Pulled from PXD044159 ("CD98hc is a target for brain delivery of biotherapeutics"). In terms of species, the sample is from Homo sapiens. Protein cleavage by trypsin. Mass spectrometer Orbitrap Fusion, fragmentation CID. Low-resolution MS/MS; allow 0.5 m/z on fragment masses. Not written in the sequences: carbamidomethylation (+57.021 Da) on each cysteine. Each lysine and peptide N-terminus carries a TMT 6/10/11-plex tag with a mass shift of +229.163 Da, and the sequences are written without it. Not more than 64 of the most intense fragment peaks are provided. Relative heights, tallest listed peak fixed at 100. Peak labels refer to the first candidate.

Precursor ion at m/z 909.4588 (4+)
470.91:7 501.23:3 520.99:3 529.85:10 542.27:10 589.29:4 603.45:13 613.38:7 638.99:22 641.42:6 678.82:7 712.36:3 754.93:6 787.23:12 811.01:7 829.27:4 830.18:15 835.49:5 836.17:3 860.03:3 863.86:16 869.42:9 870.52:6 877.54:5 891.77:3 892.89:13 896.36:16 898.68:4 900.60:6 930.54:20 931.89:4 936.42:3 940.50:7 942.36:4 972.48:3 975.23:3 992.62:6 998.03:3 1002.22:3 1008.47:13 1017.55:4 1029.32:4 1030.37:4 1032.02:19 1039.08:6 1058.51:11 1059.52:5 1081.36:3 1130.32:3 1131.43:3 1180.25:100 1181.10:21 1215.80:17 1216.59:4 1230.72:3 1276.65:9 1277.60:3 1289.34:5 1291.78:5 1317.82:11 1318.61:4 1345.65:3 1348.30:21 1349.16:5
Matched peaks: y5 at 542.27; y6 at 613.38; y7 at 712.36; y9 at 940.50; y23++ at 1180.25; y23+++ at 787.23; y24++ at 1215.80; y25++ at 1289.34; y26++ at 1317.82; b4 at 641.42; b8 at 1058.51; b8++ at 529.85; b9++ at 603.45; b10 at 1276.65; b10++ at 638.99; b23++ at 1291.78; b24++ at 1348.30; b8 13C at 1059.52; b10 13C at 1277.60
Call: VQALNDMGFAPEPAVVMGHSGEDLPMVAPGNVR
Match confidence: 90%
Could also be: none found
Elemental formula: C155[13C]4H253N42[15N]O48S3
Intensity explained: 49%
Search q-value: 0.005
From protein: Neuronal cell adhesion molecule (NRCAM, Q92823)
Residues: 821-853
Protein's organism: Homo sapiens
Order taken from the database: V1-L4, N5-M7, P11-D23, P25-M26, P29-R33